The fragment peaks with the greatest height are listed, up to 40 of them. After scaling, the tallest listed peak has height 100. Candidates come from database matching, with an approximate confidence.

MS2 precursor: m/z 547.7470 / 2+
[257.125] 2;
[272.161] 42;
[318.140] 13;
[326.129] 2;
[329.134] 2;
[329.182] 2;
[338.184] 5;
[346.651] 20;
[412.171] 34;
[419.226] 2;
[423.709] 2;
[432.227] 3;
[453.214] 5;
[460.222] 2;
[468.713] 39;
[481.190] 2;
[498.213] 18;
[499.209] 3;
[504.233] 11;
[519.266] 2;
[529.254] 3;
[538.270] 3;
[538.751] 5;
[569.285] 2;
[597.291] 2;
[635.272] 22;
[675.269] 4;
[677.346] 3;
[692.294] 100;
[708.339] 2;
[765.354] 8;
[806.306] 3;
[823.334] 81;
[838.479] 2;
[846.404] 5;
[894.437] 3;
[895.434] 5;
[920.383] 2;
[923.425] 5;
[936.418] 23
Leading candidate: SALMGHC[Carbamidomethyl]YR
How sure: near certain, 99%
Modified residues: carbamidomethylation on C7 | Calculated monoisotopic mass: 1093.4797 Da | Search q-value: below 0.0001 | Neutral mass: 1093.479 Da | Order not fixed by the main ion series: none
Fragment ions:
ion	m/z
y5	692.294
y6	823.334
b3	272.161
y7²⁺	468.713
y6²⁺	412.171
y7	936.418
y4	635.272
y5²⁺	346.651
y3	498.213
y4²⁺	318.140
y8²⁺	504.233
y2	338.184
y5-NH3	675.269
y6-NH3	806.306
a5	432.227
internal MGH	326.129
b5	460.222
y3-NH3	481.190
b8	920.383

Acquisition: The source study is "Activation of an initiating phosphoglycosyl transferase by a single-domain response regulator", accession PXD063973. Taxon: Myxococcus xanthus DK 1622. Experimental condition: strain: DK1622 background; material: cells. The digestion used trypsin. Fragment spectra were generated by HCD and measured on Orbitrap Exploris 480.